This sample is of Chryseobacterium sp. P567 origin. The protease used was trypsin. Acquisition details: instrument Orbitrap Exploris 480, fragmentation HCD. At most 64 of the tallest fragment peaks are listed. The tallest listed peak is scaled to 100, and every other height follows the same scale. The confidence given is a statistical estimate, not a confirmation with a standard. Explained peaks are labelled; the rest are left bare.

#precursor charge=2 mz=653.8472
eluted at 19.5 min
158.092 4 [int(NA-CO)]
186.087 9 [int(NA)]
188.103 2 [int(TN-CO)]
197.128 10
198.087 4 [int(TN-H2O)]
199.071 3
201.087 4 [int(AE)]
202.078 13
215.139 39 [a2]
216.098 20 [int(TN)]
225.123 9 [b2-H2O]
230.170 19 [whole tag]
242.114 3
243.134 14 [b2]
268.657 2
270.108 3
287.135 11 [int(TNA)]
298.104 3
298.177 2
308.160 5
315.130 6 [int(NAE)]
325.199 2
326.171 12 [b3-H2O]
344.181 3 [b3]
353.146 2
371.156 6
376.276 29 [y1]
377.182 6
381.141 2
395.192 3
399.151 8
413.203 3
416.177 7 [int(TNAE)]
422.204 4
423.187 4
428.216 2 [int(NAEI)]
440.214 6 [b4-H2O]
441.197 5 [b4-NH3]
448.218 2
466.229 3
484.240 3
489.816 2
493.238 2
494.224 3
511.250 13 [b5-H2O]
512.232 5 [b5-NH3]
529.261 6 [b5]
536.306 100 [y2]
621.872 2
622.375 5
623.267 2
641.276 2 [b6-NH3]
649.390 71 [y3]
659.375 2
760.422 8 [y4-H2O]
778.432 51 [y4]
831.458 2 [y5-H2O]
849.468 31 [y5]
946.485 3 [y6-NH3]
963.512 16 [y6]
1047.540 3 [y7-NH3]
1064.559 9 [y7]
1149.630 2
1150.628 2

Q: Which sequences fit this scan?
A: ELTNAEIC[Carbamidomethyl]K[TMT6plex]
Estimated confidence: 99%
Not ruled out: none